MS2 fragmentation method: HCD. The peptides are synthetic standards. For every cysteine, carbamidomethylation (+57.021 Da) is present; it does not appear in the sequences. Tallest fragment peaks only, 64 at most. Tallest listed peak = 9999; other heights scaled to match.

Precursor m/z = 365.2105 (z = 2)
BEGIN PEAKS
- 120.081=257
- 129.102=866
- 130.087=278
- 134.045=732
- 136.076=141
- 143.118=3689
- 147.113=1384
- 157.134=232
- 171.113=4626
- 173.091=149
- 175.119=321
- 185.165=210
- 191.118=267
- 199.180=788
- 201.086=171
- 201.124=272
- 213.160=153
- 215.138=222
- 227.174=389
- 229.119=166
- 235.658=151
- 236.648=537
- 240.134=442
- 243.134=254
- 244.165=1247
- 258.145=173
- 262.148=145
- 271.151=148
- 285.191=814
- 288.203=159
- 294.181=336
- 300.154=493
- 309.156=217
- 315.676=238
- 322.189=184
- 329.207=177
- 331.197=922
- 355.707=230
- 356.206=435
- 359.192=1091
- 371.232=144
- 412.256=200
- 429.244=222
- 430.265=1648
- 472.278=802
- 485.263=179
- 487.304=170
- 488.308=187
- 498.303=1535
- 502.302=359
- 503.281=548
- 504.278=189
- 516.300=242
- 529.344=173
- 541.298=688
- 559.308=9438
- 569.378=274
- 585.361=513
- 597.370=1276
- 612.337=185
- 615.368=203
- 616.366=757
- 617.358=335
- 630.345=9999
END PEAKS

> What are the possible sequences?
1) VAEVSPK | firm

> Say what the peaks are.
630.345 y6, 559.308 y5, 171.113 b2, 143.118 a2, 430.265 y4, 147.113 y1, 244.165 y2, 331.197 y3, 129.102 y1-18, 541.298 y5-18, 300.154 b3, 356.206 parent-18^2, 130.087 y1-17, 201.124 internal EV-28, 315.676 y6^2, 412.256 y4-18, 612.337 y6-18, 201.086 internal AE, 229.119 internal EV, 173.091 internal AE-28, 271.151 y5-18^2

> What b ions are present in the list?
b2 and b3.

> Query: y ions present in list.
y1, y2, y3, y4, y5 and y6.

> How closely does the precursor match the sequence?
The theoretical value, m/z 365.2107, yields a relative error of -0.6 ppm.

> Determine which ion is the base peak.
m/z 630.345 is labelled y6, which refers to the last 6 residues (AEVSPK), charge 1+.